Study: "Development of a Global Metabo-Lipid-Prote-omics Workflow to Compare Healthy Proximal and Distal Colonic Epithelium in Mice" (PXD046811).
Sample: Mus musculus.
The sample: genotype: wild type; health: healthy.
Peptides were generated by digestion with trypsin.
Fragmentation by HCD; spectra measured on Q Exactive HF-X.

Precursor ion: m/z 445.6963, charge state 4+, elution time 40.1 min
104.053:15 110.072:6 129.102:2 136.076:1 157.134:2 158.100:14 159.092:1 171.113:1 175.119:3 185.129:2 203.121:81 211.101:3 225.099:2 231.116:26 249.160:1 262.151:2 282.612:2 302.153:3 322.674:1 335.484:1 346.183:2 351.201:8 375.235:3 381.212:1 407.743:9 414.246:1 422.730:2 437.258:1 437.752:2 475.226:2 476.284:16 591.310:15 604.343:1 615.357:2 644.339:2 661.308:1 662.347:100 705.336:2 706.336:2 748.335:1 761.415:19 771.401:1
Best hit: HSSHDMLSHSWEGNR (strong)
Chemical formula: C73H106N26O25S; Theoretical neutral mass: 1778.7543 Da; Error: +1.0 ppm; Backbone bonds with an ion: 7 of 14; Protein: Tight junction protein 2 (Tjp2, Q9Z0U1); Protein positions: 138-152; Protein's organism: Mus musculus; Order not fixed by the main ion series: H1-S2, S3-D5, M6-H9, G13-N14
Peak labels: 104.053 M immonium; 110.072 H immonium; 175.119 y1; 475.226 y4; 225.099 b2; 282.612 b5^2; 346.183 y3; 661.308 y5; 748.335 y6; 159.092 W immonium